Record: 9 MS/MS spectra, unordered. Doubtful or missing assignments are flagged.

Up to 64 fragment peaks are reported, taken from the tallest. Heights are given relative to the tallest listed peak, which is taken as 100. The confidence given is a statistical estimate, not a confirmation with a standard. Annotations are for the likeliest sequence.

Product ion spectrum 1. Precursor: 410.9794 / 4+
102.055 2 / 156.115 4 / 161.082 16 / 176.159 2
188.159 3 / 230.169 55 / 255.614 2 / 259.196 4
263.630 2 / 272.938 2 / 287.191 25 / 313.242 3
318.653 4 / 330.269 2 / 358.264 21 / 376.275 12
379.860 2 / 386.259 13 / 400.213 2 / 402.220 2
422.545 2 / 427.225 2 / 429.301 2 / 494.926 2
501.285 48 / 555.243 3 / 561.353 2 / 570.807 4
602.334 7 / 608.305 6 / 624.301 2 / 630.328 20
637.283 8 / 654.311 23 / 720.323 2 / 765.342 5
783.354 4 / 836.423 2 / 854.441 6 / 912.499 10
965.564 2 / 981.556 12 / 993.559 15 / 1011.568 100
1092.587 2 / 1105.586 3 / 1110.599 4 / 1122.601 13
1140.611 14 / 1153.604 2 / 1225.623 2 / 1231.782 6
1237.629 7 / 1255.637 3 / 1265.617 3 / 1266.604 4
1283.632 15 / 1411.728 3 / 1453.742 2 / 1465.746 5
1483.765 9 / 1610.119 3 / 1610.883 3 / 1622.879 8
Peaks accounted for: -
Peptide matches: not identified

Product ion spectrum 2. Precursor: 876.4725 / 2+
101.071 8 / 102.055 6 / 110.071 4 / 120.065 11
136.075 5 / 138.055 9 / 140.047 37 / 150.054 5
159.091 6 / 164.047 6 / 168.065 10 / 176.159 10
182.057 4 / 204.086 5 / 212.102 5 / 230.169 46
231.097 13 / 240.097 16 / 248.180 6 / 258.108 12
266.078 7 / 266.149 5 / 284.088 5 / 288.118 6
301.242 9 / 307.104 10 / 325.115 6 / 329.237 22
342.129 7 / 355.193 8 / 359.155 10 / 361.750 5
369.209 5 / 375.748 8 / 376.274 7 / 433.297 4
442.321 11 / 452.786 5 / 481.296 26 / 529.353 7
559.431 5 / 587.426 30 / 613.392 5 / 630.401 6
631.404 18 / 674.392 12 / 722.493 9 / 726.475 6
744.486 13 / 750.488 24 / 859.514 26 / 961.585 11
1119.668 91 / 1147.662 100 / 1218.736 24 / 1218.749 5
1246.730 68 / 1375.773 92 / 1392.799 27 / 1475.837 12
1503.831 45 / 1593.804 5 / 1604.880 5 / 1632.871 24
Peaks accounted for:
- 120.065: y(1)+
- 587.426: b(1)+
- 750.488: b(2)+
- 961.585: b(5)+
- 481.296: b(5)++
- 1147.662: b(6)+
- 1246.730: b(7)+
- 1375.773: b(8)+
- 1503.831: b(9)+
- 1632.871: b(10)+
- 102.055: y(1)-H2O+
- 231.097: y(2)-H2O+
- 359.155: y(3)-H2O+
- 559.431: a(1)+
- 722.493: a(2)+
- 1119.668: a(6)+
- 1218.736: a(7)+
- 1475.837: a(9)+
- 1604.880: a(10)+
- 212.102: int. PGG
- 240.097: int. EQ-H2O
- 258.108: int. EQ
- 101.071: imm. Q
- 136.075: imm. Y
- 159.091: imm. W
- 230.169: intact tag
Peptide matches:
- (tmt)-K(tmt)YPGGWVEQET [near certain]
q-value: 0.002
Protein match: Sodium/potassium-transporting ATPase subunit alpha (NEMVEDRAFT_v1g245490, A7SII2)
Cleavage: one end was not made by the enzyme

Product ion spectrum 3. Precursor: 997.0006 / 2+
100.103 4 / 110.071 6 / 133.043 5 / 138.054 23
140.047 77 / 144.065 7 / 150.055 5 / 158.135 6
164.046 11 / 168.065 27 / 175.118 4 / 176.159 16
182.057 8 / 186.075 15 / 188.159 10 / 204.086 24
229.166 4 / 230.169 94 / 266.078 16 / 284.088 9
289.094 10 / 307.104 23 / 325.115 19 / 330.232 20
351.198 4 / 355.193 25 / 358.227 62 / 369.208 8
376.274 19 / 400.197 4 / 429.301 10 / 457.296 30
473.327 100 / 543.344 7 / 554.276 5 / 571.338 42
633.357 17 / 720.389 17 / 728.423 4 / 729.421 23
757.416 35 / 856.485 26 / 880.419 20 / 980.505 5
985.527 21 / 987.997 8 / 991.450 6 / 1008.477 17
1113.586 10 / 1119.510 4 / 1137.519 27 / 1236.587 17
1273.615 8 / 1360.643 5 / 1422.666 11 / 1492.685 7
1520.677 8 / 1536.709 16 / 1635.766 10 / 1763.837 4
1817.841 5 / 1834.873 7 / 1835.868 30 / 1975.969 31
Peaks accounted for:
- 376.274: y(1)+
- 473.327: y(2)+
- 633.357: y(3)+
- 720.389: y(4)+
- 880.419: y(5)+
- 1008.477: y(6)+
- 1137.519: y(7)+
- 1236.587: y(8)+
- 1422.666: y(9)+
- 1536.709: y(10)+
- 1635.766: y(11)+
- 358.227: b(1)+
- 457.296: b(2)+
- 571.338: b(3)+
- 757.416: b(4)+
- 856.485: b(5)+
- 985.527: b(6)+
- 1113.586: b(7)+
- 1273.615: b(8)+
- 1360.643: b(9)+
- 1520.677: b(10)+
- 991.450: y(6)-NH3+
- 1119.510: y(7)-H2O+
- 330.232: a(1)+
- 429.301: a(2)+
- 543.344: a(3)+
- 729.421: a(4)+
- 1492.685: a(10)+
- 987.997: precursor-H2O++
- 289.094: int. QC(cam)
- 400.197: int. VNW
- 133.043: imm. C(cam)
- 230.169: intact tag
Peptide matches:
- (tmt)-QVNWVEQC(cam)SC(cam)PK(tmt) [near certain]
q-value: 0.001
Protein match: Laminin subunit gamma-1 (NEMVEDRAFT_v1g119462, A7SIF3)
Cleavage: one end was not made by the enzyme

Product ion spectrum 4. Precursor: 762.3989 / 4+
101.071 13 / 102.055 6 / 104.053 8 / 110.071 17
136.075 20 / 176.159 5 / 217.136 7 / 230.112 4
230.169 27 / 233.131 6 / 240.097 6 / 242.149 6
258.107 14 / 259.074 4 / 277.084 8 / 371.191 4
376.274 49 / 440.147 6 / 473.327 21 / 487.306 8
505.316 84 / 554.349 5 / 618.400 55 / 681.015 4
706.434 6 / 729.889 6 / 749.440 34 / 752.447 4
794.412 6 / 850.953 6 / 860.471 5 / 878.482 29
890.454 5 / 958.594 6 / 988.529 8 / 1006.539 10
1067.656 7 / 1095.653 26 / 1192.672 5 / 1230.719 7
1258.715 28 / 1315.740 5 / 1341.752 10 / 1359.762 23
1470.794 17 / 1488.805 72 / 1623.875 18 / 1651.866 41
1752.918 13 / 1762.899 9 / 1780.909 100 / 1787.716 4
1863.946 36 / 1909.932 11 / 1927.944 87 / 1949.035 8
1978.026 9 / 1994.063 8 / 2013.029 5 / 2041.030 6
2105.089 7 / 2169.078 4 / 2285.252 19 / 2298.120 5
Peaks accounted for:
- 376.274: y(1)+
- 505.316: y(2)+
- 487.306: b(3)+
- 2169.078: b(17)+
- 860.471: y(6)-NH3+
- 1780.909: b(14)-NH3+
- 890.454: b(14)-H2O++
- 1909.932: b(15)-NH3+
- 2105.089: b(17)-CH4SO+
- 102.055: imm. E
- 104.053: imm. M
- 110.071: imm. H
- 230.169: intact tag
Peptide matches:
- (tmt)-LSGEHSRNDLGVRM(ox)EEILDGSEK(tmt) as its M+1 isotope [long shot]

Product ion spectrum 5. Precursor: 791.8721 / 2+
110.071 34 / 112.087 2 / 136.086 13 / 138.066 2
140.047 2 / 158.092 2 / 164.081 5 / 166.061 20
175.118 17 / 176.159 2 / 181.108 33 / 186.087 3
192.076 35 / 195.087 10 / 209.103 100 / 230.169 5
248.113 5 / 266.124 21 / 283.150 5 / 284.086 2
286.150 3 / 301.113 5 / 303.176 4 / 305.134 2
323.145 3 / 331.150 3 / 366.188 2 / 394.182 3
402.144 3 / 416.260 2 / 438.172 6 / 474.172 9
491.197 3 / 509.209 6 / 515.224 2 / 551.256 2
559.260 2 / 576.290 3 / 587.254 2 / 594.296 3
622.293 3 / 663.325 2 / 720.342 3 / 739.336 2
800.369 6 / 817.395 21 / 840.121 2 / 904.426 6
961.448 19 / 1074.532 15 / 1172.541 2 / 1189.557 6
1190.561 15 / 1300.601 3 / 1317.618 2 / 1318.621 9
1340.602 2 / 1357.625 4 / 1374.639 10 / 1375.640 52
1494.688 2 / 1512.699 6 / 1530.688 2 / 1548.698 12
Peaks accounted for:
- 175.118: y(1)+
- 303.176: y(2)+
- 416.260: y(3)+
- 576.290: y(4)+
- 663.325: y(5)+
- 720.342: y(6)+
- 817.395: y(7)+
- 904.426: y(8)+
- 961.448: y(9)+
- 1074.532: y(10)+
- 1189.557: y(11)+
- 1317.618: y(12)+
- 1374.639: y(13)+
- 209.103: b(2)+
- 266.124: b(3)+
- 394.182: b(4)+
- 509.209: b(5)+
- 622.293: b(6)+
- 158.092: y(1)-NH3+
- 286.150: y(2)-NH3+
- 559.260: y(4)-NH3+
- 800.369: y(7)-NH3+
- 1172.541: y(11)-NH3+
- 1300.601: y(12)-NH3+
- 248.113: b(3)-H2O+
- 491.197: b(5)-H2O+
- 181.108: a(2)+
- 366.188: a(4)+
- 594.296: a(6)+
- 186.087: int. GQ
- 195.087: int. HG
- 301.113: int. GQD
- 323.145: int. HGQ
- 402.144: int. PGSC(cam)
- 438.172: int. HGQD
- 515.224: int. PGSC(cam)I
- 110.071: imm. H
- 112.087: imm. R-NH3
Peptide matches:
- AHGQDLGSPGSC(cam)IQR [near certain]
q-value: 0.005

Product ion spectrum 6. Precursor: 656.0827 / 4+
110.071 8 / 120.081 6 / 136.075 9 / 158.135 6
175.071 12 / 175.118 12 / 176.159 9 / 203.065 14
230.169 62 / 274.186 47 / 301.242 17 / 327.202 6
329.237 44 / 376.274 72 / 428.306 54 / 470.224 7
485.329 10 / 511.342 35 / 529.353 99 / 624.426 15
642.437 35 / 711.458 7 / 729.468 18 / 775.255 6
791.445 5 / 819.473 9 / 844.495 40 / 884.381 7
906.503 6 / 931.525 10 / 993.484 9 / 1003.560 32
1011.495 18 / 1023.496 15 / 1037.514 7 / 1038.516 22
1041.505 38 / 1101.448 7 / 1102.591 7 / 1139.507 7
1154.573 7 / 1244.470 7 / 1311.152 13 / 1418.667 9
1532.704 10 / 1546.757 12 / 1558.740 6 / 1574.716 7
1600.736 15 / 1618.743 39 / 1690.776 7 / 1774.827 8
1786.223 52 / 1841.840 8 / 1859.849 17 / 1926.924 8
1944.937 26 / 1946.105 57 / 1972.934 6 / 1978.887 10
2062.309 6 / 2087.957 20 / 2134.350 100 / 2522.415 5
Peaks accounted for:
- 376.274: y(1)+
- 819.473: y(6)+
- 906.503: y(7)+
- 1003.560: y(8)+
- 1418.667: y(11)+
- 1690.776: y(14)+
- 329.237: b(1)+
- 428.306: b(2)+
- 529.353: b(3)+
- 642.437: b(4)+
- 729.468: b(5)+
- 844.495: b(6)+
- 931.525: b(7)+
- 1102.591: b(9)+
- 1618.743: b(13)+
- 1859.849: b(16)+
- 1972.934: b(17)+
- 2087.957: b(18)+
- 1139.507: y(9)-NH3+
- 1558.740: y(13)-H2O+
- 511.342: b(3)-H2O+
- 624.426: b(4)-H2O+
- 711.458: b(5)-H2O+
- 1600.736: b(13)-H2O+
- 1841.840: b(16)-H2O+
- 301.242: a(1)+
- 1944.937: a(17)+
- 1311.152: precursor++
- 175.071: int. SD-CO
- 203.065: int. SD
- 470.224: int. PSGID
- 136.075: imm. Y
- 230.169: intact tag
Peptide matches:
- (tmt)-VVTLSDSNGTVYDPSGIDSAK(tmt) with a potassium ion in place of a proton (+37.956 Da); the site is not settled [very likely]
Protein match: Glutamate dehydrogenase (NEMVEDRAFT_v1g169502, A7SE06)

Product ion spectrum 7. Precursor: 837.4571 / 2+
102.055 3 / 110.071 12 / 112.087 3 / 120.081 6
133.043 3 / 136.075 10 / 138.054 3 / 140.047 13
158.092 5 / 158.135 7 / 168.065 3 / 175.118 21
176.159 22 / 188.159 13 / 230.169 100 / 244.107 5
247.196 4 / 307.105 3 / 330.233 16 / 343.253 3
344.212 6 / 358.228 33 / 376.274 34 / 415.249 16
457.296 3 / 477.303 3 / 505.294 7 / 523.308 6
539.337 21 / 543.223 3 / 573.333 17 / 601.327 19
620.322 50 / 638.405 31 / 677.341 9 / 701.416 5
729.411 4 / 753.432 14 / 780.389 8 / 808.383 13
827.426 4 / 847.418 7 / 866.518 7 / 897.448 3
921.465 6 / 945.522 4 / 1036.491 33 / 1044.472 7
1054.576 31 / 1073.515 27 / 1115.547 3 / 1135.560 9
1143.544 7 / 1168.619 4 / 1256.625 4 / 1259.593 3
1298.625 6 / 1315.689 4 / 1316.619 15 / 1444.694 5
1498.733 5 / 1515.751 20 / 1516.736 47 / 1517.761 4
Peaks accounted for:
- 376.274: y(1)+
- 539.337: y(2)+
- 638.405: y(3)+
- 753.432: y(4)+
- 866.518: y(5)+
- 1054.576: y(7)+
- 358.228: b(1)+
- 505.294: b(2)+
- 620.322: b(3)+
- 677.341: b(4)+
- 808.383: b(5)+
- 921.465: b(6)+
- 1036.491: b(7)+
- 1135.560: b(8)+
- 1298.625: b(9)+
- 330.233: a(1)+
- 477.303: a(2)+
- 780.389: a(5)+
- 120.081: imm. F
- 136.075: imm. Y
- 230.169: intact tag
Peptide matches:
- (tmt)-QFN(deam)GMIDVYK(tmt) [near certain]
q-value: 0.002

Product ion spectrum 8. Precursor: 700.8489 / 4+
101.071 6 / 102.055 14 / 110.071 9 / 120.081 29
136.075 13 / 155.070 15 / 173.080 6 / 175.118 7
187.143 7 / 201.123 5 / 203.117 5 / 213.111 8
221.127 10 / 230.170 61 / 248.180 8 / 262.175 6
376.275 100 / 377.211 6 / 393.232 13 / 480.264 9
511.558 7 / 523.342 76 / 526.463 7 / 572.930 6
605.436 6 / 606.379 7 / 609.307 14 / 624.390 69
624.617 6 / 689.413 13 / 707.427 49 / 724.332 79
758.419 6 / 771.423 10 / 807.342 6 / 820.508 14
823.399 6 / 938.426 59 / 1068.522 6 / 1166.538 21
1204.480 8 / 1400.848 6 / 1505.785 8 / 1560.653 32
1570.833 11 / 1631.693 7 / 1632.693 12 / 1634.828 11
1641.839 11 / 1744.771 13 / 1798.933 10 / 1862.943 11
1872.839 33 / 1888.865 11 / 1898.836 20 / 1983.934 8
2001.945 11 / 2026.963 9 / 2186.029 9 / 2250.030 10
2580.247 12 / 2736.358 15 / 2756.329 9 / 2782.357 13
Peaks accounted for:
- 376.275: y(1)+
- 523.342: y(2)+
- 262.175: y(2)++
- 624.390: y(3)+
- 771.423: y(4)+
- 1634.828: y(12)+
- 1862.943: y(14)+
- 393.232: b(1)+
- 480.264: b(2)+
- 609.307: b(3)+
- 724.332: b(4)+
- 823.399: b(5)+
- 938.426: b(6)+
- 1166.538: b(8)+
- 1560.653: b(11)+
- 1631.693: b(12)+
- 1744.771: b(13)+
- 606.379: y(3)-H2O+
- 707.427: y(4)-CH4SO+
- 377.211: y(4)-H2O++
- 820.508: y(5)-CH4SO+
- 1570.833: y(12)-CH4SO+
- 101.071: imm. Q
- 102.055: imm. E
- 120.081: imm. F
- 136.075: imm. Y
- 230.170: intact tag
- 1632.693: b(12)+ 13C
Peptide matches:
- (tmt)-YSEDVDIDEVQALATLM(ox)TFK(tmt) with a potassium ion in place of a proton (+37.956 Da) (unlocalised) [very likely]
Protein match: Glutamate dehydrogenase (NEMVEDRAFT_v1g243194, A7S6F3)

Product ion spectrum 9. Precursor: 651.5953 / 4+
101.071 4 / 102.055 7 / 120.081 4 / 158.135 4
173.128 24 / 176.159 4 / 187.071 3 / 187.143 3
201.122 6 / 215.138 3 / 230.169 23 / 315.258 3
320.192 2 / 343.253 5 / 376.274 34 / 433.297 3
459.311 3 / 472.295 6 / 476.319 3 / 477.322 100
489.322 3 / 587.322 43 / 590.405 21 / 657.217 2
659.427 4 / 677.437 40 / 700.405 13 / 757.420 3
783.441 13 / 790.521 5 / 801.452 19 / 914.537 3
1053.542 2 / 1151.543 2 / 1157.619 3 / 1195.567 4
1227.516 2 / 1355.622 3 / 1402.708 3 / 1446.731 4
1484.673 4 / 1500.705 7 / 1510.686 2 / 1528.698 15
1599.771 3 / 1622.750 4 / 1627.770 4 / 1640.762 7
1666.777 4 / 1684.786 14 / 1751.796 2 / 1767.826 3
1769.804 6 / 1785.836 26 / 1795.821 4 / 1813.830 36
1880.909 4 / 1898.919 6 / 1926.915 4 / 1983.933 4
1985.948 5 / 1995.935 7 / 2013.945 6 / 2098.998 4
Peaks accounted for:
- 376.274: y(1)+
- 477.322: y(2)+
- 590.405: y(3)+
- 677.437: y(4)+
- 790.521: y(5)+
- 343.253: b(1)+
- 472.295: b(2)+
- 587.322: b(3)+
- 700.405: b(4)+
- 801.452: b(5)+
- 914.537: b(6)+
- 1195.567: b(8)+
- 1528.698: b(11)+
- 1627.770: b(12)+
- 1684.786: b(13)+
- 1813.830: b(14)+
- 1926.915: b(15)+
- 2013.945: b(16)+
- 459.311: y(2)-H2O+
- 659.427: y(4)-H2O+
- 783.441: b(5)-H2O+
- 1510.686: b(11)-H2O+
- 1666.777: b(13)-H2O+
- 1795.821: b(14)-H2O+
- 1995.935: b(16)-H2O+
- 315.258: a(1)+
- 1500.705: a(11)+
- 1599.771: a(12)+
- 1785.836: a(14)+
- 1898.919: a(15)+
- 1985.948: a(16)+
- 173.128: int. IS-CO
- 187.071: int. GE
- 187.143: int. IT-CO
- 201.122: int. IS
- 215.138: int. IT
- 101.071: imm. Q
- 102.055: imm. E
- 120.081: imm. F
- 230.169: intact tag
Peptide matches:
- (tmt)-LEDITIQDFGEVGEISITK(tmt) plus a potassium ion in place of a proton (+37.956 Da), site not determined [very likely]
Protein match: Heat shock protein 60 (NEMVEDRAFT_v1g178049, A7RHS7)

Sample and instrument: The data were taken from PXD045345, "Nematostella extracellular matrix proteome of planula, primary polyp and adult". This one is from Nematostella vectensis. Enzyme: trypsin. The instrument used was Q Exactive.